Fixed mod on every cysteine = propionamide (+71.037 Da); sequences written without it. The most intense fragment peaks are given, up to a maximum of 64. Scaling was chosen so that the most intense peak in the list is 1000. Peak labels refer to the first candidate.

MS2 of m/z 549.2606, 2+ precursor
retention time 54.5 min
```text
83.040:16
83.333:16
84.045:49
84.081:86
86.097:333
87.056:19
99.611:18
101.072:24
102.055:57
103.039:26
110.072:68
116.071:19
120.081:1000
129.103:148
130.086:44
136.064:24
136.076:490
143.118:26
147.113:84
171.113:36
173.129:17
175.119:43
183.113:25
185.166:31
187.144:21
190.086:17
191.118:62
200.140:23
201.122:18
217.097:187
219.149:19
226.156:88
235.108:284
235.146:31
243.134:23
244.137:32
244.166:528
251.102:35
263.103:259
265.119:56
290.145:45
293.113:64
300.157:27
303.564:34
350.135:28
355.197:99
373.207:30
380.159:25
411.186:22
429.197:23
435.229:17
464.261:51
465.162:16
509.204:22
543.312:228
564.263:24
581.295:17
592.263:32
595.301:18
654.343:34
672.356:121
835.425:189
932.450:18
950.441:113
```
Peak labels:
  147.113 y1
  244.166 y2
  373.207 y3
  543.312 y5
  672.356 y6
  835.425 y7
  950.441 y8
  263.103 b2
  129.103 y1-H2O
  130.086 y1-NH3
  226.156 y2-H2O
  355.197 y3-H2O
  654.343 y6-H2O
  235.108 a2
  143.118 internal-GL-CO
  171.113 internal-GL
  243.134 internal-LE
  265.119 internal-YE-CO
  293.113 internal-YE
  300.157 internal-EGL
  350.135 internal-YEG
  429.197 internal-EGLE
  465.162 internal-DYEG
  84.045 immonium E-H2O
  84.081 immonium K-NH3
  86.097 immonium L/I
  102.055 immonium E
  120.081 immonium F
  136.076 immonium Y
Leading candidate: FDYEGLEPK 0.99
Mods: none | Calculated monoisotopic mass: 1096.5077 Da | Explained intensity: 80% | Backbone bonds with an ion: 7 of 8 | Source protein: PGM5 protein (PGM5, A6QNJ7) | Position in protein: 433-441 | Protein's organism: Bos taurus | Order not shown by the fragments: G5-L6

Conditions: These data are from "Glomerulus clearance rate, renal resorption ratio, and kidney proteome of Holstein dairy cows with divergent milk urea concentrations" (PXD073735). Sampled organism(s): Bos taurus. The sample: strain: German Holstein; material: kidney cortex and medulla; medium: total mixed ration, 15% crude protein. The protease here was trypsin. Acquisition instrument: Q Exactive HF.